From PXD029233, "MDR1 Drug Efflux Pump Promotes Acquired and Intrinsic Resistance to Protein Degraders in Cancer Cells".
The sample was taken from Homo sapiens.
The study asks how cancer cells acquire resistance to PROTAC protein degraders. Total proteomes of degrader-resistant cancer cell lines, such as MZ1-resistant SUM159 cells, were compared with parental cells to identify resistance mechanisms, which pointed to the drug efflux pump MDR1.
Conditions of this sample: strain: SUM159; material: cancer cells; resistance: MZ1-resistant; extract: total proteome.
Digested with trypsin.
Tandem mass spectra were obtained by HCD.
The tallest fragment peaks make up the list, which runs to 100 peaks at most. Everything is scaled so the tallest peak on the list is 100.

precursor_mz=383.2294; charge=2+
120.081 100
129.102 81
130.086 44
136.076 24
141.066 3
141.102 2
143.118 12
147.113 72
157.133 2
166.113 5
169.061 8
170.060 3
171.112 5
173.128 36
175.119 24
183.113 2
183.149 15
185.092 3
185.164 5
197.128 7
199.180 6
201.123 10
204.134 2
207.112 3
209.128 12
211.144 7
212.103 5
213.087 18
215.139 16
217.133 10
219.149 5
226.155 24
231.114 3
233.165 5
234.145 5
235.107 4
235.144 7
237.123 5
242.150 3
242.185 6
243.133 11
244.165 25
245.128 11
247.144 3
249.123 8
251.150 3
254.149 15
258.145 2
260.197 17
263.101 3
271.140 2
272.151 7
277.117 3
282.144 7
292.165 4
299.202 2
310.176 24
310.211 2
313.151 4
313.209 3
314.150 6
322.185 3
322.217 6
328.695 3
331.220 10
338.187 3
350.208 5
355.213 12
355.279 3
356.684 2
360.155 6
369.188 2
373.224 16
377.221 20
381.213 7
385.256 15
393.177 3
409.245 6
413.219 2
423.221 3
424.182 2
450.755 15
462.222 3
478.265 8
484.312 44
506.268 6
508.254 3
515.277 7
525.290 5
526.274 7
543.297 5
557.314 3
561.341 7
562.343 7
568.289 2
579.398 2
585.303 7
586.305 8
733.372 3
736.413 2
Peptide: FTSGIIK [possible]
Neutral mass: 764.444 Da
Matched peaks: Imm-F (120.081), y1-18 (129.102), y1-17 (130.086), y1 (147.113), b2-18 (231.114), y2-18 (242.185), b2 (249.123), internal-SGI (258.145), y2 (260.197), b4 (393.177)